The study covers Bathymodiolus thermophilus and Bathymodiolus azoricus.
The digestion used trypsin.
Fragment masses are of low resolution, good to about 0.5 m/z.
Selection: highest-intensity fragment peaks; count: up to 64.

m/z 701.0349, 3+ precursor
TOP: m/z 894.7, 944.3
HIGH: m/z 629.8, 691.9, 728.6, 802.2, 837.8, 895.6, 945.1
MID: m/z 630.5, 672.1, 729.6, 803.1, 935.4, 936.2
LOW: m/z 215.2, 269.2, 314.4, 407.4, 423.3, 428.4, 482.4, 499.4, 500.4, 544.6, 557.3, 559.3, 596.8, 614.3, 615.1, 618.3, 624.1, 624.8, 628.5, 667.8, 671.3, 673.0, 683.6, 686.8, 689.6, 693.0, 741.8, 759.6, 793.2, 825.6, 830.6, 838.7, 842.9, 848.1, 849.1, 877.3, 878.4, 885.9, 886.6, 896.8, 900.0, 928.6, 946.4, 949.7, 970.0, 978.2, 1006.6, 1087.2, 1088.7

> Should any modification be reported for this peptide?
No modification to report.

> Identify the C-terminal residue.
Lysine (K).

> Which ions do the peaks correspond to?
614.3 y10^2, 672.1 y11^2 +D, 728.6 y12^2 +L, 802.2 y13^2 +F, 837.8 y14^2 +A, 894.7 y15^2 +N, 944.3 y16^2 +V, 215.2 b2 +TL, 499.4 b5 +VNA, 759.6 b7 +FL, 848.1 b15^2, 978.2 b17^2 +PY, 500.4 b5 13C

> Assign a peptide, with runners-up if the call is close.
TLVNAFLDDMHRPALPYK
Assignment confidence: 0.99

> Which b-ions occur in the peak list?
b2, b5, b7, b15 and b17.

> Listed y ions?
y10, y11, y12, y13, y14, y15 and y16.